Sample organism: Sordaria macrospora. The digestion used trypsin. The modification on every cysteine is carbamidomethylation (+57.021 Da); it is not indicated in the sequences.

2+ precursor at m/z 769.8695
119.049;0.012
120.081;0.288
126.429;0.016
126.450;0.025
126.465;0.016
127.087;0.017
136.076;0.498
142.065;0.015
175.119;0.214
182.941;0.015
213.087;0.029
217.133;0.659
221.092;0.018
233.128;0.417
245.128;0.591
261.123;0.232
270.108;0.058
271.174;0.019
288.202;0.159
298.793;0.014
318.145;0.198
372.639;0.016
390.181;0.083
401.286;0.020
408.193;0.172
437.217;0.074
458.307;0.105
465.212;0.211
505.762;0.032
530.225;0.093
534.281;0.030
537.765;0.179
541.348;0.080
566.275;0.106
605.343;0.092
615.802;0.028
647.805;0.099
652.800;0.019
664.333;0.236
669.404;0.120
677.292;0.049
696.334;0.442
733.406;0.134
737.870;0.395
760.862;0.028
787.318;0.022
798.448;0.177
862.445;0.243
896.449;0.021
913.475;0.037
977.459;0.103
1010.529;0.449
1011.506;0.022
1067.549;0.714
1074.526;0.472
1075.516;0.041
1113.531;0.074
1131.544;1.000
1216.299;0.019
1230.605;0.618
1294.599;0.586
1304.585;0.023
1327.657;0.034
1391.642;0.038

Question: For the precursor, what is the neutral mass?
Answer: Using (m/z − 1.00728) × 2, the mass is 1537.724 Da.

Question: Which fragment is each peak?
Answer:
| m/z | ion |
|---|---|
| 175.12 | y1 +R |
| 288.20 | y2 +I |
| 401.29 | y3 +I |
| 458.31 | y4 +G |
| 605.34 | y5 +M[Oxidation] |
| 733.41 | y6 +Q |
| 862.45 | y7 +E |
| 1074.53 | y9 +PD |
| 537.77 | y9 2+ |
| 1131.54 | y10 +G |
| 566.28 | y10 2+ |
| 1294.60 | y11 +Y |
| 647.81 | y11 2+ |
| 696.33 | y12 2+ +P |
| 245.13 | b2 +FP |
| 408.19 | b3 +Y |
| 465.21 | b4 +G |
| 677.29 | b6 +PD |
| 271.17 | y2-NH3 |
| 541.35 | y5-CH4SO |
| 669.40 | y6-CH4SO |
| 798.45 | y7-CH4SO |
| 913.48 | y8-CH4SO |
| 1010.53 | y9-CH4SO |
| 1067.55 | y10-CH4SO |
| 1113.53 | y10-H2O |
| 534.28 | y10-CH4SO 2+ |
| 1230.61 | y11-CH4SO |
| 1327.66 | y12-CH4SO |
| 664.33 | y12-CH4SO 2+ |
| 390.18 | b3-H2O |
| 217.13 | a2 |
| 437.22 | a4 |
| 737.87 | precursor-CH4SO 2+ |
| 760.86 | precursor-H2O 2+ |
| 213.09 | internal PD |
| 221.09 | internal YG |
| 233.13 | internal PY-CO |
| 261.12 | internal PY |
| 270.11 | internal GPD |
| 318.15 | internal PYG |
| 530.23 | internal PYGPD |
| 120.08 | immonium F |
| 136.08 | immonium Y |

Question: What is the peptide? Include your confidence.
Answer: FPYGPDEQM[Oxidation]GIIR (0.99)

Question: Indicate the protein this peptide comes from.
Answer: Multicopper oxidase (SMACR_03042, A0A8S8ZTW7), residues 430 to 442.

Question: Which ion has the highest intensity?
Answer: Assignment for m/z 1131.544: y10, i.e. the last 10 residues (GPDEQMGIIR), charge 1+.